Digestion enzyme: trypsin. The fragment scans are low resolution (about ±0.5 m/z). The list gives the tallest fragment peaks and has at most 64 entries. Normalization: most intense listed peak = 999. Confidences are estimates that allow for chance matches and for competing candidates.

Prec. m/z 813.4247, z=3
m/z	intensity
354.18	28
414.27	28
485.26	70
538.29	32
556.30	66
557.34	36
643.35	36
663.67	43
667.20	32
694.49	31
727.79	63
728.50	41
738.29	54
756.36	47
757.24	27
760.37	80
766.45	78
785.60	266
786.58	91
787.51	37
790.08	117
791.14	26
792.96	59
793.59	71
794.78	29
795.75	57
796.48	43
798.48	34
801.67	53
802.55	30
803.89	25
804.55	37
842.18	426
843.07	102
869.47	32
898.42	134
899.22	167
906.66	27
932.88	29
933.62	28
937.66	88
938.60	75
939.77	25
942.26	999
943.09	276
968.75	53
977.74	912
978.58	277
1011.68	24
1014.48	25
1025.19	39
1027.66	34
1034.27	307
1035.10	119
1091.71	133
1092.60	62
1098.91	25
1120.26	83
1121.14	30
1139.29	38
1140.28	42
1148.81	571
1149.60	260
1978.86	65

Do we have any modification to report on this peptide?
None to report.

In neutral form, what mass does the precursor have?
2437.252 Da, from (m/z − 1.00728) × 3.

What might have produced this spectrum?
AAGGDLASILDEGEQAFVHSLLPK (99%)

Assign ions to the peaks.
354.18 b5-H2O | 485.26 b6 | 538.29 b7-H2O | 556.30 b7 | 643.35 b8 | 663.67 y12++ | 694.49 y6 | 756.36 b9 | 757.24 b9 isotope | 785.60 y14++ | 790.08 y23+++ | 793.59 y7 | 794.78 y7 isotope | 842.18 y15++ | 869.47 b10 | 898.42 y16++ | 942.26 y17++ | 977.74 y18++ | 1011.68 y9 | 1025.19 y19-H2O++ | 1034.27 y19++ | 1091.71 y20++ | 1120.26 y21++ | 1148.81 y22++

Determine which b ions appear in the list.
b6, b7, b8, b9 and b10.